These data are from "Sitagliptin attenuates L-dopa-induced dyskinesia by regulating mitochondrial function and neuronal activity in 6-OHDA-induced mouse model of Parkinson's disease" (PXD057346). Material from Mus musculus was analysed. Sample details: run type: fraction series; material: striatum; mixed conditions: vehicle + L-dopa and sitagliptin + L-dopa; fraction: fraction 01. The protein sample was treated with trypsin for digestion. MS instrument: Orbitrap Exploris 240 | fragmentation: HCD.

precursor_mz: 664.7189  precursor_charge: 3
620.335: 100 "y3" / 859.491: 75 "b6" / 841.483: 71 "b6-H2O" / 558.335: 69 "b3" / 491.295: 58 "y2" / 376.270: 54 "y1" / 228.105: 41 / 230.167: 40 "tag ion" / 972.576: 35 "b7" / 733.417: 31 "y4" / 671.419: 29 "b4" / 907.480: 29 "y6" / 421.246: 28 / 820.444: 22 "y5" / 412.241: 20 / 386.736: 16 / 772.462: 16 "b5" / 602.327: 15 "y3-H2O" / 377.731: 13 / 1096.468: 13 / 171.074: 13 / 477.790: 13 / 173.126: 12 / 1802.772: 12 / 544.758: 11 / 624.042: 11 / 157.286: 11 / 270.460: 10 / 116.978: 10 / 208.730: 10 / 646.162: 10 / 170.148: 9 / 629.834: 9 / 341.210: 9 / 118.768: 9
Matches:
1. [+229.1629]-LSQLTSLLSSIEDK[+229.1629] (firm, 99%)
Mods: a TMT 6/10/11-plex tag on the N-terminus and a TMT 6/10/11-plex tag on K14
Mass error: -10.4 ppm
Matched intensity: 69%
Cleavages seen: 11 of 13
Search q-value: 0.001
Organism: Mus musculus
Stretches of unproven order: L1-Q3